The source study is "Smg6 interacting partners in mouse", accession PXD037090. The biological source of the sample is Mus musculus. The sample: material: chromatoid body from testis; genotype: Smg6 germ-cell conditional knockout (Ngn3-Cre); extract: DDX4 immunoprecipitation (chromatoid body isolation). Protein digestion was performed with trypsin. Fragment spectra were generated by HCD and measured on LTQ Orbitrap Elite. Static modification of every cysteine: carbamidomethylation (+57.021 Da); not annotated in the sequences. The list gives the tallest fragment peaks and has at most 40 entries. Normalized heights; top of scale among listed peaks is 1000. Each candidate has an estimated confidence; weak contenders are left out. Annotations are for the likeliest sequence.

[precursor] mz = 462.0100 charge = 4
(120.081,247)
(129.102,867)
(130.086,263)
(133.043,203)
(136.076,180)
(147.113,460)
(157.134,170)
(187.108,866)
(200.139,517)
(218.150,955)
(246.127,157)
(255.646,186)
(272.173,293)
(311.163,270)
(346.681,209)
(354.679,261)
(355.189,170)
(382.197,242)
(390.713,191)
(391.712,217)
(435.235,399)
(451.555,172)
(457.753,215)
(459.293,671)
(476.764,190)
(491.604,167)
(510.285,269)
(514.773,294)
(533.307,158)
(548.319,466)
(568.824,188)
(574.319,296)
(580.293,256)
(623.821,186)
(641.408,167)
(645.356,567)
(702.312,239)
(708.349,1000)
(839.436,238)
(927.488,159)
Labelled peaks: {"y1 +K": 147.113, "y2 +A": 218.150, "y5 +LQD": 574.319, "y6 +A": 645.356, "y7^2 +H": 391.712, "y8 +G": 839.436, "y9^2 +L": 476.764, "y10^2 +L": 533.307, "y11^2 +A": 568.824, "y14^3 +HQA": 491.604, "b4": 510.285, "b4^2": 255.646, "b7^2 +QAA": 390.713, "y1-H2O": 129.102, "y1-NH3": 130.086, "y2-H2O": 200.139, "b5-NH3^2": 311.163, "b6-NH3^2": 346.681, "b7-NH3^2": 382.197, "prec-NH3^4": 457.753}
Rank 1: KLMHQAALLGHALQDAK (firm, 99%)
PTMs: none; Explained intensity: 50%; Bond coverage: 11 of 16; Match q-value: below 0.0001; Protein match: Thioredoxin reductase 3 (Txnrd3, Q99MD6); Species: Mus musculus; Measured neutral mass: 1844.011 Da; Order taken from the database: K1-M3, Q5-A6, L13-D15